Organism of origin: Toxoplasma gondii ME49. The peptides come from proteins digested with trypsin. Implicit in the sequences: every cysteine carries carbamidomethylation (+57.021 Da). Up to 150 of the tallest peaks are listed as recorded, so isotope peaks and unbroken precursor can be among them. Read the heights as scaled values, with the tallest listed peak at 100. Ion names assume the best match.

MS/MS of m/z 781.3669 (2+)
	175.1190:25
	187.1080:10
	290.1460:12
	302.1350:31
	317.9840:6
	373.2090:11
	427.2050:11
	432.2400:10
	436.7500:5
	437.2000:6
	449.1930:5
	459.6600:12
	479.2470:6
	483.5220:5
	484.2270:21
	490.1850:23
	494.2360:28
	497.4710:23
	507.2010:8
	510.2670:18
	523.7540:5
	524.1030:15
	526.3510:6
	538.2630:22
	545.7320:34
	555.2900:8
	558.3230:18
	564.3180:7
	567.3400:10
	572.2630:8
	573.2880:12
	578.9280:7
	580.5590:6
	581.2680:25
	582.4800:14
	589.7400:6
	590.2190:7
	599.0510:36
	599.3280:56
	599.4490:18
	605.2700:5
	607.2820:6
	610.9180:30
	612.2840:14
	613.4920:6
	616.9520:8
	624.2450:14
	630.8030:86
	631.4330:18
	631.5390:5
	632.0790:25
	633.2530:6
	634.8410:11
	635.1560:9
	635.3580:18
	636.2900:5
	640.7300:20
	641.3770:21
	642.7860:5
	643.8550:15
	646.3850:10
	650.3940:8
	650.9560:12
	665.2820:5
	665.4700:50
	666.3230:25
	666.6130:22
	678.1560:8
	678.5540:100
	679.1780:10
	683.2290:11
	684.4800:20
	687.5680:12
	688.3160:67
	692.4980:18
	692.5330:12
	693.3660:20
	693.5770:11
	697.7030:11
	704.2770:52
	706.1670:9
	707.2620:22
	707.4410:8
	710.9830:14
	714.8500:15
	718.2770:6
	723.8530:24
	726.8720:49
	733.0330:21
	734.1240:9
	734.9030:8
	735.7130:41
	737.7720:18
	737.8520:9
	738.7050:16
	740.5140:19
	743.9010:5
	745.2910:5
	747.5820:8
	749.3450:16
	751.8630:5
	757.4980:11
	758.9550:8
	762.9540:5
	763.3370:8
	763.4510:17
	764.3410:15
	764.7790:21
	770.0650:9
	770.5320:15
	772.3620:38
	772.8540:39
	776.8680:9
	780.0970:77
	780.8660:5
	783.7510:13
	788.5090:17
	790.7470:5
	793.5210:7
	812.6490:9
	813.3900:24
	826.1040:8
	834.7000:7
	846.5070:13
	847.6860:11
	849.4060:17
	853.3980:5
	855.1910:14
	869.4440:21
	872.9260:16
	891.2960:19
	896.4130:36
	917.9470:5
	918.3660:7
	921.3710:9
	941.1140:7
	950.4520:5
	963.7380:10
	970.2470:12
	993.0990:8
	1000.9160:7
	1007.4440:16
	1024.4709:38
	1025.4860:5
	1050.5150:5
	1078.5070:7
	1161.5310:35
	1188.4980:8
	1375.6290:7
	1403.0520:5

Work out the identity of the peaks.
y2: 290.1460
y3: 427.2050
y4: 484.2270
y5: 612.2840
y6: 749.3450
y7: 896.4130
y8: 1024.4709
y9: 1161.5310
y9²⁺: 581.2680
y10²⁺: 630.8030
y11: 1375.6290
y11²⁺: 688.3160
y12²⁺: 737.8520
b2: 187.1080
b3: 302.1350
b5: 538.2630
b6: 666.3230
b7: 813.3900
b8: 950.4520
b9: 1078.5070
b12²⁺: 714.8500
y8-NH3: 1007.4440
y9-H2O²⁺: 572.2630
a5: 510.2670
a9: 1050.5150
parent-H2O²⁺: 772.3620
parent-NH3²⁺: 772.8540
QGHR internal: 479.2470

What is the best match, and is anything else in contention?
SVDVHQFHQGHRD (confident)

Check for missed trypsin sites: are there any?
1; cleavage was missed after R12.